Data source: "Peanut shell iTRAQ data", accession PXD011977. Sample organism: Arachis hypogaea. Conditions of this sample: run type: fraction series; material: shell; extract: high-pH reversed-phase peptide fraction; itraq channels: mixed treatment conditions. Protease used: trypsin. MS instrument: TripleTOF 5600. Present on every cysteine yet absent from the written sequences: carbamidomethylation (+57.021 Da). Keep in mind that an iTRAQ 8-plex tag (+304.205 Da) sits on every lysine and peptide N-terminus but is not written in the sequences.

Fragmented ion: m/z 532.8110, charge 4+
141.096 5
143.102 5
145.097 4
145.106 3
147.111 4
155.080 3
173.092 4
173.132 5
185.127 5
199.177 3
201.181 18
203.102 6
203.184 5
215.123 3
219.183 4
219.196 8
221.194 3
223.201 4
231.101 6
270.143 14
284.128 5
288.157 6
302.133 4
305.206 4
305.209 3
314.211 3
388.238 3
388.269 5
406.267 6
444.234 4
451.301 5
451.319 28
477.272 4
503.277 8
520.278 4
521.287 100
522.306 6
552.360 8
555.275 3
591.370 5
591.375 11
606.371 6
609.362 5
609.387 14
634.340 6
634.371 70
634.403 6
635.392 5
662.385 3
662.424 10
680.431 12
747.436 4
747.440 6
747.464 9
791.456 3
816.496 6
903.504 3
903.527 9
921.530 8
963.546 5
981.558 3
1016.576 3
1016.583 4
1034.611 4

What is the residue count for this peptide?
Number of residues: 15.

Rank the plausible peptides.
1. TDLISSLLATEAGTK	very strong

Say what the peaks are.
internal AT-CO (145.097), internal AT (173.092), internal TE-CO (203.102), internal TE (231.101), internal ISS (288.157), internal LIS (314.211), b1 (406.267), y1 (451.319), b2-H2O (503.277), b2 (521.287), y2 (552.360), y3-H2O (591.375), a3 (606.371), y3 (609.387), b3 (634.371), y4-H2O (662.424), y4 (680.431), b4 (747.464), y5-H2O (791.456), b5-H2O (816.496), b6-H2O (903.504), b6 (921.530), y7-H2O (963.546), y7 (981.558), b7-H2O (1016.583), b7 (1034.611)